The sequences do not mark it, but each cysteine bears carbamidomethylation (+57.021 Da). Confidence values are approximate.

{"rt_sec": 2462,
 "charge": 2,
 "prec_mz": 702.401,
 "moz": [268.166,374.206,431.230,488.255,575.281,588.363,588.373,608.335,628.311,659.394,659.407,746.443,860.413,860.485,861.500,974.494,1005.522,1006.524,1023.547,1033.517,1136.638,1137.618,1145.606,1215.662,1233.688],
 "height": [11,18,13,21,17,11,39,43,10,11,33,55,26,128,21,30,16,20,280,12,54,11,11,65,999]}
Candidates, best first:
  GIPIYNSAGSALIK, secure
PTMs: none; Molecular formula: C64H106N16O19; Theoretical neutral mass: 1402.7820 Da; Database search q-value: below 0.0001; Residues whose order the peaks leave open: G1-I2, G9-K14
What each peak is:
268.166	b3
374.206	int. PIY
488.255	int. PIYN
575.281	int. PIYNS
588.373	y6
608.335	y12-H2O^2+
659.407	y7
746.443	y8
860.485	y9
1006.524	y10-NH3
1023.547	y10
1136.638	y11
1233.688	y12

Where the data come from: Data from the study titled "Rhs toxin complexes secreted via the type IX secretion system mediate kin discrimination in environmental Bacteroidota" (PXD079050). Organism(s): Chryseobacterium nematophagum. Sample details: material: culture supernatant (secreted proteins); genotype: wild type; time: overnight culture; extract: TCA precipitation. The peptides come from proteins digested with trypsin. Mass spectrometer: timsTOF HT.